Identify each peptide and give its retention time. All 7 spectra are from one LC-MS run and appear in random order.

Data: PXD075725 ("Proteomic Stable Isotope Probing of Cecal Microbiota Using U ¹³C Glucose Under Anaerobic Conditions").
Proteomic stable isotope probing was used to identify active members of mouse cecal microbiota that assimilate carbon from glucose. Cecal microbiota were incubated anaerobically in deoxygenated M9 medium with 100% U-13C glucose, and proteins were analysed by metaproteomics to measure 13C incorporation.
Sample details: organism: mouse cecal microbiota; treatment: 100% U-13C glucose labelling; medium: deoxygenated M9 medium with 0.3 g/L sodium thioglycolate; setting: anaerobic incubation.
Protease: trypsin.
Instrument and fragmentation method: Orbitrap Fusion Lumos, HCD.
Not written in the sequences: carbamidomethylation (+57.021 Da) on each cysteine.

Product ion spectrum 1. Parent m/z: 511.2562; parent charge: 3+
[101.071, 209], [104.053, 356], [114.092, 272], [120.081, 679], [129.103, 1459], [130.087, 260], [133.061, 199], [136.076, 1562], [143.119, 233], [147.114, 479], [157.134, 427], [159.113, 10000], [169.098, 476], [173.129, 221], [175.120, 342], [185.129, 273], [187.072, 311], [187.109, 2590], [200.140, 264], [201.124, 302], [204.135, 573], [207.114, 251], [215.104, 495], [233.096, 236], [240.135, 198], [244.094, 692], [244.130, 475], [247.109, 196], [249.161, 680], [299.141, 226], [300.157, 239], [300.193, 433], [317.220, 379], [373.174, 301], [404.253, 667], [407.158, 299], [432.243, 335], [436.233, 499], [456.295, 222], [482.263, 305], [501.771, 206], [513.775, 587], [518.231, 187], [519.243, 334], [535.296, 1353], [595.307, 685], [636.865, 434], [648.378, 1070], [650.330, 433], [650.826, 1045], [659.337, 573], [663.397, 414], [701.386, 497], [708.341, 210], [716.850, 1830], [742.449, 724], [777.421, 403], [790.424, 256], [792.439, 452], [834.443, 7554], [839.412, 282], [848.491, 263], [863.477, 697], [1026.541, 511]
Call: VDQYYAEKVFNR
Estimated confidence: 99%
Fragment matches:
[101.071, 209] imm. Q, [104.053, 356] ?, [114.092, 272] ?, [120.081, 679] imm. F, [129.103, 1459] ?, [130.087, 260] ?, [133.061, 199] ?, [136.076, 1562] imm. Y, [143.119, 233] ?, [147.114, 479] ?, [157.134, 427] ?, [159.113, 10000] ?, [169.098, 476] ?, [173.129, 221] ?, [175.120, 342] y1, [185.129, 273] ?, [187.072, 311] ?, [187.109, 2590] a2, [200.140, 264] ?, [201.124, 302] ?, [204.135, 573] ?, [207.114, 251] ?, [215.104, 495] b2, [233.096, 236] ?, [240.135, 198] ?, [244.094, 692] ?, [244.130, 475] ?, [247.109, 196] ?, [249.161, 680] ?, [299.141, 226] ?, [300.157, 239] ?, [300.193, 433] ?, [317.220, 379] ?, [373.174, 301] ?, [404.253, 667] ?, [407.158, 299] DQY internal, [432.243, 335] y7^2+, [436.233, 499] y3, [456.295, 222] ?, [482.263, 305] ?, [501.771, 206] ?, [513.775, 587] y8^2+, [518.231, 187] ?, [519.243, 334] ?, [535.296, 1353] y4, [595.307, 685] y9^2+, [636.865, 434] ?, [648.378, 1070] ?, [650.330, 433] y10-H2O^2+, [650.826, 1045] y10-NH3^2+, [659.337, 573] y10^2+, [663.397, 414] y5, [701.386, 497] ?, [708.341, 210] y11-NH3^2+, [716.850, 1830] y11^2+, [742.449, 724] ?, [777.421, 403] ?, [790.424, 256] ?, [792.439, 452] y6, [834.443, 7554] ?, [839.412, 282] ?, [848.491, 263] ?, [863.477, 697] y7, [1026.541, 511] y8
Another precursor seems to contribute: SVGEIMSIGK/2 at m/z 510.77, with y1 147.114, y2 204.135, b3 244.130, y3 317.220, b4 373.174, y4 404.253, y6 648.378, y7 777.421, y8 834.443
RT: 32.7 min

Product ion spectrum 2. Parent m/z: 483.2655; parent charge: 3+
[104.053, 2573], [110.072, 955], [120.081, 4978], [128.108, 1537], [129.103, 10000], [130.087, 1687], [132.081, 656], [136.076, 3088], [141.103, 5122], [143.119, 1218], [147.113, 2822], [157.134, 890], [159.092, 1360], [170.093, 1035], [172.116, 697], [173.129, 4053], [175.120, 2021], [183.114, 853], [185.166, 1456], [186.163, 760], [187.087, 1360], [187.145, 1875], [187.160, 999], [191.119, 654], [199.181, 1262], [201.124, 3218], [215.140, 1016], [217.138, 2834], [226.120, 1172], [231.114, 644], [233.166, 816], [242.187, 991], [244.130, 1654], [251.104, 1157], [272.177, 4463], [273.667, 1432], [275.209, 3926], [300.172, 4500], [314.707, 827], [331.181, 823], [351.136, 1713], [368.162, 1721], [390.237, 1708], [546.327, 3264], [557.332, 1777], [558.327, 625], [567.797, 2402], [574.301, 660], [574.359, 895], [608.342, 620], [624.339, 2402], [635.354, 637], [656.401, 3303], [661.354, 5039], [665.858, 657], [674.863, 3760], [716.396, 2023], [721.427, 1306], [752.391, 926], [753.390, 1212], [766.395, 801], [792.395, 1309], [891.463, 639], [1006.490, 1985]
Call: VTLKDVMDGVDKK
Estimated confidence: 99%
Fragment matches:
[104.053, 2573] imm. M, [110.072, 955] ?, [120.081, 4978] ?, [128.108, 1537] ?, [129.103, 10000] y1-H2O, [130.087, 1687] y1-NH3, [132.081, 656] ?, [136.076, 3088] ?, [141.103, 5122] ?, [143.119, 1218] ?, [147.113, 2822] y1, [157.134, 890] ?, [159.092, 1360] ?, [170.093, 1035] ?, [172.116, 697] ?, [173.129, 4053] a2, [175.120, 2021] ?, [183.114, 853] b2-H2O, [185.166, 1456] ?, [186.163, 760] ?, [187.087, 1360] ?, [187.145, 1875] ?, [187.160, 999] ?, [191.119, 654] ?, [199.181, 1262] ?, [201.124, 3218] b2, [215.140, 1016] ?, [217.138, 2834] ?, [226.120, 1172] ?, [231.114, 644] ?, [233.166, 816] ?, [242.187, 991] ?, [244.130, 1654] ?, [251.104, 1157] ?, [272.177, 4463] ?, [273.667, 1432] y5^2+, [275.209, 3926] y2, [300.172, 4500] ?, [314.707, 827] ?, [331.181, 823] y6^2+, [351.136, 1713] ?, [368.162, 1721] ?, [390.237, 1708] y3, [546.327, 3264] y5, [557.332, 1777] b5, [558.327, 625] ?, [567.797, 2402] y10^2+, [574.301, 660] ?, [574.359, 895] ?, [608.342, 620] ?, [624.339, 2402] y11^2+, [635.354, 637] ?, [656.401, 3303] b6, [661.354, 5039] y6, [665.858, 657] y12-H2O^2+, [674.863, 3760] y12^2+, [716.396, 2023] ?, [721.427, 1306] ?, [752.391, 926] ?, [753.390, 1212] ?, [766.395, 801] ?, [792.395, 1309] y7, [891.463, 639] y8, [1006.490, 1985] y9
RT: 37.3 min

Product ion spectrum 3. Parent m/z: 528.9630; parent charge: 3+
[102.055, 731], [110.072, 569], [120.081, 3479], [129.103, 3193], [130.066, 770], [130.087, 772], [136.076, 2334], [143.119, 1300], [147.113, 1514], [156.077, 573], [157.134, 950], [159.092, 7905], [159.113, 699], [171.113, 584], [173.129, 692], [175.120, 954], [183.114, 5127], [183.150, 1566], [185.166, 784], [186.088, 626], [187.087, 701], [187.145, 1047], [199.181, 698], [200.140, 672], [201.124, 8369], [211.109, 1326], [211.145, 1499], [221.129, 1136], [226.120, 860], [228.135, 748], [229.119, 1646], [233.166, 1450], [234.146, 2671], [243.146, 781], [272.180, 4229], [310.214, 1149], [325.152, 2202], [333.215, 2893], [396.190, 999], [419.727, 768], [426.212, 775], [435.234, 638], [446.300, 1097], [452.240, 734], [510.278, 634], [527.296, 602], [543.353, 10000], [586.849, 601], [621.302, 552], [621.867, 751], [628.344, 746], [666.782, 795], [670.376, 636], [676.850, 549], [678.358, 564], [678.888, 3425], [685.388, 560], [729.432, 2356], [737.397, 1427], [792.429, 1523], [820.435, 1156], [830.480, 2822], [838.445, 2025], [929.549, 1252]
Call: EVNANKVTWPIVSK
Estimated confidence: 99%
Fragment matches:
[102.055, 731] a1, [110.072, 569] ?, [120.081, 3479] ?, [129.103, 3193] y1-H2O, [130.066, 770] ?, [130.087, 772] y1-NH3, [136.076, 2334] ?, [143.119, 1300] ?, [147.113, 1514] y1, [156.077, 573] ?, [157.134, 950] ?, [159.092, 7905] imm. W, [159.113, 699] ?, [171.113, 584] ?, [173.129, 692] ?, [175.120, 954] ?, [183.114, 5127] ?, [183.150, 1566] PI-CO internal, [185.166, 784] ?, [186.088, 626] NA internal, [187.087, 701] ?, [187.145, 1047] ?, [199.181, 698] ?, [200.140, 672] ?, [201.124, 8369] a2, [211.109, 1326] b2-H2O, [211.145, 1499] PI internal, [221.129, 1136] ?, [226.120, 860] ?, [228.135, 748] ?, [229.119, 1646] b2, [233.166, 1450] ?, [234.146, 2671] y2, [243.146, 781] NK internal, [272.180, 4229] y5^2+, [310.214, 1149] PIV internal, [325.152, 2202] b3-H2O, [333.215, 2893] y3, [396.190, 999] b4-H2O, [419.727, 768] b8-H2O^2+, [426.212, 775] ?, [435.234, 638] ?, [446.300, 1097] y4, [452.240, 734] ?, [510.278, 634] ?, [527.296, 602] ?, [543.353, 10000] y5, [586.849, 601] ?, [621.302, 552] ?, [621.867, 751] y11^2+, [628.344, 746] ?, [666.782, 795] ?, [670.376, 636] y12-NH3^2+, [676.850, 549] ?, [678.358, 564] ?, [678.888, 3425] y12^2+, [685.388, 560] ?, [729.432, 2356] y6, [737.397, 1427] b7-H2O, [792.429, 1523] ?, [820.435, 1156] ?, [830.480, 2822] y7, [838.445, 2025] b8-H2O, [929.549, 1252] y8
RT: 35.9 min

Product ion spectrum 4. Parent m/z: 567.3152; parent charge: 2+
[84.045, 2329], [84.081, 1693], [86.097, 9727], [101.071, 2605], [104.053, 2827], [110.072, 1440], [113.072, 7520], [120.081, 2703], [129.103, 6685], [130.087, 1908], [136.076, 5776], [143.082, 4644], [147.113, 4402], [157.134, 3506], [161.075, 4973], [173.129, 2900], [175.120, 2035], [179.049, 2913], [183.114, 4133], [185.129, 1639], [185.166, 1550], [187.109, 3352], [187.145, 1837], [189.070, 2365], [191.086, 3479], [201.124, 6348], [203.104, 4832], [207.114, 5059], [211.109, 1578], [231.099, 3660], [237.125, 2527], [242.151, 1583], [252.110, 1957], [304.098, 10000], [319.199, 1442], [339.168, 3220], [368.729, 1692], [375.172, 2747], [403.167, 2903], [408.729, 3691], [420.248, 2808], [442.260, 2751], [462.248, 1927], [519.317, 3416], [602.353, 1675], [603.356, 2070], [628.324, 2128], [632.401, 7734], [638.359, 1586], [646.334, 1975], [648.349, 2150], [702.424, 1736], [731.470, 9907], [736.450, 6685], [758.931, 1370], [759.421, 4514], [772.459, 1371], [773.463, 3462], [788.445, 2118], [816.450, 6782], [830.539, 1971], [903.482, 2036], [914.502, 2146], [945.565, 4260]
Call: GMDVVIVTTAK
Estimated confidence: 99%
Fragment matches:
[84.045, 2329] ?, [84.081, 1693] imm. K-NH3, [86.097, 9727] imm. L/I, [101.071, 2605] ?, [104.053, 2827] imm. M, [110.072, 1440] ?, [113.072, 7520] ?, [120.081, 2703] ?, [129.103, 6685] y1-H2O, [130.087, 1908] y1-NH3, [136.076, 5776] ?, [143.082, 4644] ?, [147.113, 4402] y1, [157.134, 3506] ?, [161.075, 4973] a2, [173.129, 2900] ?, [175.120, 2035] ?, [179.049, 2913] ?, [183.114, 4133] ?, [185.129, 1639] ?, [185.166, 1550] ?, [187.109, 3352] ?, [187.145, 1837] ?, [189.070, 2365] b2, [191.086, 3479] ?, [201.124, 6348] y2-NH3, [203.104, 4832] ?, [207.114, 5059] ?, [211.109, 1578] ?, [231.099, 3660] ?, [237.125, 2527] ?, [242.151, 1583] ?, [252.110, 1957] ?, [304.098, 10000] b3, [319.199, 1442] y3, [339.168, 3220] ?, [368.729, 1692] ?, [375.172, 2747] a4, [403.167, 2903] b4, [408.729, 3691] ?, [420.248, 2808] y4, [442.260, 2751] ?, [462.248, 1927] ?, [519.317, 3416] y5, [602.353, 1675] ?, [603.356, 2070] ?, [628.324, 2128] ?, [632.401, 7734] y6, [638.359, 1586] ?, [646.334, 1975] ?, [648.349, 2150] ?, [702.424, 1736] ?, [731.470, 9907] y7, [736.450, 6685] ?, [758.931, 1370] ?, [759.421, 4514] ?, [772.459, 1371] ?, [773.463, 3462] ?, [788.445, 2118] ?, [816.450, 6782] ?, [830.539, 1971] y8, [903.482, 2036] ?, [914.502, 2146] ?, [945.565, 4260] y9
RT: 34.0 min

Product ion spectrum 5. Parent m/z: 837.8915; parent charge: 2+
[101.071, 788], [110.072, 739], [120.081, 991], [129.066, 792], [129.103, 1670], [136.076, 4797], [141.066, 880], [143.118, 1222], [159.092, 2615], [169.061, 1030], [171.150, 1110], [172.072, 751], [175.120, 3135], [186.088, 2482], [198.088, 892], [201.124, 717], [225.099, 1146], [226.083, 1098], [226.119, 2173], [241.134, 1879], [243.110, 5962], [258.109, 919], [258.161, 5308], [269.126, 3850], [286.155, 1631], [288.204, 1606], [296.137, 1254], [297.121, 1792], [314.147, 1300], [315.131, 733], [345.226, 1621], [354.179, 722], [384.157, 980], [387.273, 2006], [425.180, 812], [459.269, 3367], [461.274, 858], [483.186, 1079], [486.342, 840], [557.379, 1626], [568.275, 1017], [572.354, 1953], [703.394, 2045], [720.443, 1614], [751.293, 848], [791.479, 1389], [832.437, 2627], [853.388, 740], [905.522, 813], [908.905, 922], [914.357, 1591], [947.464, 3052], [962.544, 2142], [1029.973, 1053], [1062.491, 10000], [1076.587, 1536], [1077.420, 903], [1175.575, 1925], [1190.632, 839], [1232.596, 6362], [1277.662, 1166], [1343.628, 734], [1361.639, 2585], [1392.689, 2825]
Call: ANGAEGIDDEMINGIR
Estimated confidence: 99%
Fragment matches:
[101.071, 788] GA-CO internal, [110.072, 739] ?, [120.081, 991] ?, [129.066, 792] GA internal, [129.103, 1670] ?, [136.076, 4797] ?, [141.066, 880] ?, [143.118, 1222] ?, [159.092, 2615] ?, [169.061, 1030] b2-NH3, [171.150, 1110] ?, [172.072, 751] NG internal, [175.120, 3135] y1, [186.088, 2482] b2, [198.088, 892] ?, [201.124, 717] ?, [225.099, 1146] b3-H2O, [226.083, 1098] b3-NH3, [226.119, 2173] ?, [241.134, 1879] ?, [243.110, 5962] b3, [258.109, 919] GAE internal, [258.161, 5308] ?, [269.126, 3850] ?, [286.155, 1631] a4, [288.204, 1606] y2, [296.137, 1254] b4-H2O, [297.121, 1792] b4-NH3, [314.147, 1300] b4, [315.131, 733] GAEG internal, [345.226, 1621] y3, [354.179, 722] ?, [384.157, 980] ?, [387.273, 2006] ?, [425.180, 812] b5-H2O, [459.269, 3367] y4, [461.274, 858] ?, [483.186, 1079] b6-NH3, [486.342, 840] ?, [557.379, 1626] ?, [568.275, 1017] ?, [572.354, 1953] y5, [703.394, 2045] y6, [720.443, 1614] ?, [751.293, 848] ?, [791.479, 1389] ?, [832.437, 2627] y7, [853.388, 740] ?, [905.522, 813] ?, [908.905, 922] ?, [914.357, 1591] ?, [947.464, 3052] y8, [962.544, 2142] ?, [1029.973, 1053] ?, [1062.491, 10000] y9, [1076.587, 1536] ?, [1077.420, 903] ?, [1175.575, 1925] y10, [1190.632, 839] ?, [1232.596, 6362] y11, [1277.662, 1166] ?, [1343.628, 734] y12-H2O, [1361.639, 2585] y12, [1392.689, 2825] ?
RT: 47.7 min

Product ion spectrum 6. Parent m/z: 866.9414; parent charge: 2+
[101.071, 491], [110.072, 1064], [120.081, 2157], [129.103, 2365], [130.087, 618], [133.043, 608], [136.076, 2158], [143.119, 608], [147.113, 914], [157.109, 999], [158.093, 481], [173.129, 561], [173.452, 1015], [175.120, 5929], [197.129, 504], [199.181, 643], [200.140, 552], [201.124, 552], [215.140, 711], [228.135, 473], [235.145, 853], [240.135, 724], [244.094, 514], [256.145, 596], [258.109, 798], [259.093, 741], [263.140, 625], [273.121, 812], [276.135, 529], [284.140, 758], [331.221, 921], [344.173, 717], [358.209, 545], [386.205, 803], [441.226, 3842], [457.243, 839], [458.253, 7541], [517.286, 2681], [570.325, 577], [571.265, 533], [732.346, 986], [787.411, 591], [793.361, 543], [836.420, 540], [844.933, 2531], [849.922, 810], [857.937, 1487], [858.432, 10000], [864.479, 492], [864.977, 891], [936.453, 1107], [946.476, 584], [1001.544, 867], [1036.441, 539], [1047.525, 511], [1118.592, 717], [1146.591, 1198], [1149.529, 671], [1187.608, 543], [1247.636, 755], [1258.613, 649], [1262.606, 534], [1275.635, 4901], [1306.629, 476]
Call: RFQNGETITVEPWR
Estimated confidence: 99%
Fragment matches:
[101.071, 491] imm. Q, [110.072, 1064] ?, [120.081, 2157] imm. F, [129.103, 2365] ?, [130.087, 618] ?, [133.043, 608] ?, [136.076, 2158] ?, [143.119, 608] ?, [147.113, 914] ?, [157.109, 999] y1-H2O, [158.093, 481] y1-NH3, [173.129, 561] TV-CO internal, [173.452, 1015] ?, [175.120, 5929] y1, [197.129, 504] TI-H2O internal, [199.181, 643] ?, [200.140, 552] ?, [201.124, 552] TV internal, [215.140, 711] TI internal, [228.135, 473] ?, [235.145, 853] ?, [240.135, 724] ?, [244.094, 514] ?, [256.145, 596] PW-CO internal, [258.109, 798] ?, [259.093, 741] ?, [263.140, 625] ?, [273.121, 812] ?, [276.135, 529] FQ internal, [284.140, 758] PW internal, [331.221, 921] ?, [344.173, 717] y2-NH3, [358.209, 545] ?, [386.205, 803] ?, [441.226, 3842] y3-NH3, [457.243, 839] ?, [458.253, 7541] y3, [517.286, 2681] ?, [570.325, 577] ?, [571.265, 533] ?, [732.346, 986] b6, [787.411, 591] y6, [793.361, 543] ?, [836.420, 540] ?, [844.933, 2531] ?, [849.922, 810] ?, [857.937, 1487] precursor-H2O^2+, [858.432, 10000] precursor-NH3^2+, [864.479, 492] ?, [864.977, 891] ?, [936.453, 1107] ?, [946.476, 584] b8, [1001.544, 867] y8, [1036.441, 539] ?, [1047.525, 511] b9, [1118.592, 717] a10, [1146.591, 1198] b10, [1149.529, 671] ?, [1187.608, 543] y10, [1247.636, 755] a11, [1258.613, 649] b11-NH3, [1262.606, 534] ?, [1275.635, 4901] b11, [1306.629, 476] ?
RT: 37.8 min

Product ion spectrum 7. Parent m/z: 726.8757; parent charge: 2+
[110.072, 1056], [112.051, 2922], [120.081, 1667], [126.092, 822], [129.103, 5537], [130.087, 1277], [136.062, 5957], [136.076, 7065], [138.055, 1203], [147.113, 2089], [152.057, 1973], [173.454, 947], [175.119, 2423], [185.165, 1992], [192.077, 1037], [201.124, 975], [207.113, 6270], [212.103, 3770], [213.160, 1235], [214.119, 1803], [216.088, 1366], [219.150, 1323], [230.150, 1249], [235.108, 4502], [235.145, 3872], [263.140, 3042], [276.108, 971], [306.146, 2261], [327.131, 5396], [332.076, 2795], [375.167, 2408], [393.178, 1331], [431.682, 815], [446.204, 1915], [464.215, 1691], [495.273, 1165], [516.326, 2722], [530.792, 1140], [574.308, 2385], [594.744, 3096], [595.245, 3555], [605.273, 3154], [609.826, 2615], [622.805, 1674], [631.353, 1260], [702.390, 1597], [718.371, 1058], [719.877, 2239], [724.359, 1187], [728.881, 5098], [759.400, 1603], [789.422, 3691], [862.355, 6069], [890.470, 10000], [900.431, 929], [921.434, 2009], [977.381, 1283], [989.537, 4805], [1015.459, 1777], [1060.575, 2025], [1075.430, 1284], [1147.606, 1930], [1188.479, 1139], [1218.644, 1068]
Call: AYASAVTSADKGGVR
Estimated confidence: 99%
Fragment matches:
[110.072, 1056] ?, [112.051, 2922] ?, [120.081, 1667] ?, [126.092, 822] ?, [129.103, 5537] ?, [130.087, 1277] ?, [136.062, 5957] ?, [136.076, 7065] imm. Y, [138.055, 1203] ?, [147.113, 2089] ?, [152.057, 1973] ?, [173.454, 947] ?, [175.119, 2423] y1, [185.165, 1992] ?, [192.077, 1037] ?, [201.124, 975] VT internal, [207.113, 6270] a2, [212.103, 3770] ?, [213.160, 1235] ?, [214.119, 1803] GGV internal, [216.088, 1366] ?, [219.150, 1323] ?, [230.150, 1249] ?, [235.108, 4502] b2, [235.145, 3872] ?, [263.140, 3042] ?, [276.108, 971] ?, [306.146, 2261] b3, [327.131, 5396] ?, [332.076, 2795] ?, [375.167, 2408] b4-H2O, [393.178, 1331] b4, [431.682, 815] ?, [446.204, 1915] b5-H2O, [464.215, 1691] b5, [495.273, 1165] y10^2+, [516.326, 2722] y5, [530.792, 1140] y11^2+, [574.308, 2385] y12^2+, [594.744, 3096] ?, [595.245, 3555] ?, [605.273, 3154] ?, [609.826, 2615] y13^2+, [622.805, 1674] ?, [631.353, 1260] y6, [702.390, 1597] y7, [718.371, 1058] ?, [719.877, 2239] ?, [724.359, 1187] ?, [728.881, 5098] ?, [759.400, 1603] ?, [789.422, 3691] y8, [862.355, 6069] ?, [890.470, 10000] y9, [900.431, 929] ?, [921.434, 2009] ?, [977.381, 1283] ?, [989.537, 4805] y10, [1015.459, 1777] ?, [1060.575, 2025] y11, [1075.430, 1284] ?, [1147.606, 1930] y12, [1188.479, 1139] ?, [1218.644, 1068] y13
Another precursor seems to contribute: VYPNDPCPCGSGK/2 at m/z 725.81, with y1 147.113, b2 263.140, y6 605.273, y8 862.355, y9 977.381, y11 1188.479
RT: 12.8 min